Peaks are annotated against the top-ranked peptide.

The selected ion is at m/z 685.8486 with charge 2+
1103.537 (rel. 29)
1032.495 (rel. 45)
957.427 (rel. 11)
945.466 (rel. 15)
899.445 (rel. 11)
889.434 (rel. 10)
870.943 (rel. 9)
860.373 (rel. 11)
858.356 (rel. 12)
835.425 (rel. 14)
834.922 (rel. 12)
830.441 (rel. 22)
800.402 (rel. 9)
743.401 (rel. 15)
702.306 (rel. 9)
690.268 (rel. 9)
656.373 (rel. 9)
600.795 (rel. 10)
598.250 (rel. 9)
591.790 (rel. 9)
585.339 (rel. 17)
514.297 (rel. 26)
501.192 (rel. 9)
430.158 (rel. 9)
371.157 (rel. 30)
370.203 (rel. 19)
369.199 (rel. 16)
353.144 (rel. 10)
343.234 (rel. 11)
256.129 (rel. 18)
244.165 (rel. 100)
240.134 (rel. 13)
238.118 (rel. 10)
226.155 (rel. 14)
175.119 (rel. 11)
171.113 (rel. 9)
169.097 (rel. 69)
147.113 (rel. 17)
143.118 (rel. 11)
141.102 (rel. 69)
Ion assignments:
141.10 → internal-AP-CO
143.12 → a2
147.11 → y1
169.10 → internal-AP
171.11 → b2
226.16 → y2-H2O
238.12 → internal-PAS-H2O
240.13 → internal-APA
244.17 → y2
256.13 → internal-PAS
343.23 → y3
371.16 → internal-PASD
514.30 → y5
585.34 → y6
591.79 → y13-H2O²⁺
600.80 → y13²⁺
656.37 → y7
743.40 → y8
830.44 → y9
945.47 → y10
1032.50 → y11
1103.54 → y12
Best candidate: VAPASDSSAAGNVPK
Probability correct: 99%
Modifications: none
Elemental formula: C57H95N17O22
Precursor error: -0.8 ppm
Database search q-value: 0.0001
Species: Madurella mycetomatis
Measured neutral mass: 1369.683 Da
Order not shown by the fragments: V1-A2, G11-N12

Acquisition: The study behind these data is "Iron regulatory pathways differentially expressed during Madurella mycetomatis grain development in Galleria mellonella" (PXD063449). This one is from Madurella mycetomatis. Experimental condition: strain: MM55; material: mycelia; treatment: iron limitation; time: 7 days; medium: iron-deplete yeast nitrogen base with glucose and glutamine, pH 6.5; extract: SDS lysate, FASP tryptic digest. Enzyme used for proteolysis: trypsin. Mass spectrometer Q Exactive, fragmentation HCD.